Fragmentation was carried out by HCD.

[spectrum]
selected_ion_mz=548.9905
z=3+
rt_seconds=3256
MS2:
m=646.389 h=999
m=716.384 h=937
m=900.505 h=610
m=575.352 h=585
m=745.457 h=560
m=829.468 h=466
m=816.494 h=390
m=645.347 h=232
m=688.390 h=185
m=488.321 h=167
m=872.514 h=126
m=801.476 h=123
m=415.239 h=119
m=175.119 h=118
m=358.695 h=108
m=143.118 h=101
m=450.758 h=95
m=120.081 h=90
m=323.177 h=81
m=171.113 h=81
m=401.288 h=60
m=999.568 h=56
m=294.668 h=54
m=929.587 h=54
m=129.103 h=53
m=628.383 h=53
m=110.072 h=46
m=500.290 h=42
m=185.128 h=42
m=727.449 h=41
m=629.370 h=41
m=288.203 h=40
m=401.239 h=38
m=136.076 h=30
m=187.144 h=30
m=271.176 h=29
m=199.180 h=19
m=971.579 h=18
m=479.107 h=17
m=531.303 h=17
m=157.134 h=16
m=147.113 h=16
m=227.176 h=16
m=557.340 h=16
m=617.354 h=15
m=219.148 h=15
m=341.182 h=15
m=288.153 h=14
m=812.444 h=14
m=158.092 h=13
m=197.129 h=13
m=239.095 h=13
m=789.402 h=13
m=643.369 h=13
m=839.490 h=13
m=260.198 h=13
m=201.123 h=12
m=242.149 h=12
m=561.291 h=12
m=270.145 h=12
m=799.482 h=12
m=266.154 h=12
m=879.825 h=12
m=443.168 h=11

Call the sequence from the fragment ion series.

Precursor neutral mass is 1643.950 Da (m/z 548.9905, charge state 3+).

y fragments, read from the C-terminus, starting with one water and one proton (19.018):
y1 175.119: +156.101 = R
y2 288.203: +113.084 = L/I
y3 401.288: +113.085 = L/I
y4 488.321: +87.033 = S
y5 575.352: +87.031 = S
y6 646.389: +71.037 = A
y7 745.457: +99.068 = V
y8 816.494: +71.037 = A
y9 929.587: +113.093 = L/I
Gap from the last y ion to MH+: 715.37 = an unresolved gap

b ladder as read from the N-terminus, with a proton (1.007) as the base:
b ion 531.303: +530.296 = an unresolved gap
b ion 645.347: +114.044 = maybe N, or G + G
b ion 716.384: +71.037 = A
b ion 829.468: +113.084 = L/I
b ion 900.505: +71.037 = A
b ion 999.568: +99.063 = V

These singly charged ions give only part of the sequence: (530.296 Da)(114.044 Da)ALAVASSLLR. Read L as L or I.

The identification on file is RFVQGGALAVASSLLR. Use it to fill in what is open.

- RFVQ: calculated 530.297, observed 530.296
- GG: calculated 114.043, observed 114.044
The whole peptide comes to 1643.947 Da, against 1643.950 measured.

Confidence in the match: very strong
Peak labels: imm(F) = 120.081, internal AV-CO = 143.118, internal AL-CO = 157.134, y1-NH3 = 158.092, internal AV = 171.113, y1 = 175.119, internal AL = 185.128, internal LL-CO = 199.180, internal SL = 201.123, internal LL = 227.176, internal GAL = 242.149, b4²⁺ = 266.154, internal SSL-H2O = 270.145, y2-NH3 = 271.176, internal SSL = 288.153, y2 = 288.203, b5²⁺ = 294.668, b6²⁺ = 323.177, b7²⁺ = 358.695, internal SSLL = 401.239, y3 = 401.288, b8²⁺ = 415.239, b9²⁺ = 450.758, y4 = 488.321, b10²⁺ = 500.290, b4 = 531.303, y5-H2O = 557.340, y5 = 575.352, a6 = 617.354, y6-H2O = 628.383, b6 = 645.347, y6 = 646.389, a7 = 688.390, b7 = 716.384, y7-H2O = 727.449, y7 = 745.457, a8 = 801.476, b8-NH3 = 812.444, y8 = 816.494, b8 = 829.468, a9 = 872.514, b9 = 900.505, y9 = 929.587, a10 = 971.579, b10 = 999.568